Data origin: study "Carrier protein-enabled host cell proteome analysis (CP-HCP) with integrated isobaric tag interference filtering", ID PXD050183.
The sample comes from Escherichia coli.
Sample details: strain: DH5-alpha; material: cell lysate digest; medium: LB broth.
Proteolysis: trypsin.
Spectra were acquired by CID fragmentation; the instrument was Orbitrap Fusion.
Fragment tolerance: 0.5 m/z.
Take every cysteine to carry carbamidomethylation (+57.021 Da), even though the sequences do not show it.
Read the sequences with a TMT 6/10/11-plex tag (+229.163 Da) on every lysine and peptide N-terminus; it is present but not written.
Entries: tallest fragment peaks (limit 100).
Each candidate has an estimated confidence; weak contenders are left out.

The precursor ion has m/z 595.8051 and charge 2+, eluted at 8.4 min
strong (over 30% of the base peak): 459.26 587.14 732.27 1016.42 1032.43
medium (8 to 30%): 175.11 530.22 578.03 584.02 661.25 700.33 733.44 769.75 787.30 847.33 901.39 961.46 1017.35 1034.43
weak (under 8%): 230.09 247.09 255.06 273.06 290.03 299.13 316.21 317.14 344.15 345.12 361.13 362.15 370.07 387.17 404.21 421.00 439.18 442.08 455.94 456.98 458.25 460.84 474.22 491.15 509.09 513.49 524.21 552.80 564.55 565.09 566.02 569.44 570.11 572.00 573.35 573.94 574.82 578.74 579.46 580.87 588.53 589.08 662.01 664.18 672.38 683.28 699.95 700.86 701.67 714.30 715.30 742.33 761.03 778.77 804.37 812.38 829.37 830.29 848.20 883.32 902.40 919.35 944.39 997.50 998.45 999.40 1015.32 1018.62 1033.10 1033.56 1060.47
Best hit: NDAGISNDR - 0.99
Modifications: only the fixed ones | Molecular formula: C44[13C]4H80N15[15N]O19 | Calculated monoisotopic mass: 1189.5890 Da | Precursor error: +5.6 ppm | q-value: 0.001 | Source protein: Transaldolase B (talB, P0A871) | Protein's organism: Escherichia coli | Precursor neutral mass: 1189.596 Da
Fragment ions: y7 at 732.27 | b2 at 459.26 | b8 at 1016.42 | b5 at 700.33 | y7 13C at 733.44 | b8 13C at 1017.35 | y1 at 175.11 | y8 at 847.33 | b3 at 530.22 | b6 at 787.30 | y6 at 661.25 | b7 at 901.39 | b1 at 344.15 | a5 at 672.38 | y4 at 491.15 | y3-NH3 at 387.17 | y4-NH3 at 474.22 | b8-NH3 at 999.40 | b8-H2O at 998.45 | y8-H2O at 829.37 | y7-NH3 at 715.30 | y2-NH3 at 273.06 | y8 13C at 848.20 | b7 13C at 902.40